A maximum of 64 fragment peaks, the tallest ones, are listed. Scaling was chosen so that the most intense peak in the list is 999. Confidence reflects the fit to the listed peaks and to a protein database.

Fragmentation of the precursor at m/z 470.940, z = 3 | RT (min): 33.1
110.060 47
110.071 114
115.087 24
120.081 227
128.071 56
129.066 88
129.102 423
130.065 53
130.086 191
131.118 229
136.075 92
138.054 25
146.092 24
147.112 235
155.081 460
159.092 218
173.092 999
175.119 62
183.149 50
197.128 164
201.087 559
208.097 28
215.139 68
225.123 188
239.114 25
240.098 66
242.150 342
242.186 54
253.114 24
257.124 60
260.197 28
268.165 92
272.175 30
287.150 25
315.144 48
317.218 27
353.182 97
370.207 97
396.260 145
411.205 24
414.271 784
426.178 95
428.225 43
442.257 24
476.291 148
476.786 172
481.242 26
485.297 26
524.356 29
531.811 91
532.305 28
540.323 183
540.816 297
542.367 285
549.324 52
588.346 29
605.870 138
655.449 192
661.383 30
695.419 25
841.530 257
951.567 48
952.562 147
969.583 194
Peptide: AELQQWLKPGLK (0.99)
Molecular formula: C66H107N17O17
Calculated monoisotopic mass: 1409.8031 Da
Matched intensity: 72%
Bond coverage: 10 of 11
Protein match: Monocyte differentiation antigen CD14 (CD14, P08571)
Protein positions: 162-173
Species: Homo sapiens
Measured neutral mass: 1409.798 Da
Order not fixed by the main ion series: A1-E2
Interpreted peaks: {"173.092": "a2", "414.271": "y4", "201.087": "b2", "155.081": "internal-PG", "129.102": "y1-H2O", "242.150": "internal-LQ", "540.816": "y9-NH3++", "542.367": "y5", "841.530": "y7", "147.112": "y1", "159.092": "W immonium", "969.583": "y8", "655.449": "y6", "130.086": "y1-NH3", "476.786": "y8-NH3++", "952.562": "y8-NH3", "396.260": "y4-H2O", "605.870": "y10++", "370.207": "internal-LQQ", "268.165": "internal-PGL", "257.124": "internal-QQ", "242.186": "y2-H2O", "549.324": "y9++", "315.144": "internal-QW", "428.225": "internal-QWL", "661.383": "y11-H2O++", "260.197": "y2", "317.218": "y3", "485.297": "y8++", "287.150": "internal-QW-CO"}

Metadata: Taxon: Homo sapiens. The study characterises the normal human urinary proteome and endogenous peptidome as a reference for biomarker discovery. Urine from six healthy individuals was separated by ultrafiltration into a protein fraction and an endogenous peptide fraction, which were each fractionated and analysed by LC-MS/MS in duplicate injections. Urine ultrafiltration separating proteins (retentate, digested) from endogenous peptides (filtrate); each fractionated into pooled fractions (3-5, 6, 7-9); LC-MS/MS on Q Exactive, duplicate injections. Recorded for this sample: material: urine; clinical group: healthy; extract: protein fraction (ultrafiltration retentate, digested); fraction: fraction 6; method: LC-MS/MS, Q Exactive. For these spectra the fragmentation method was HCD.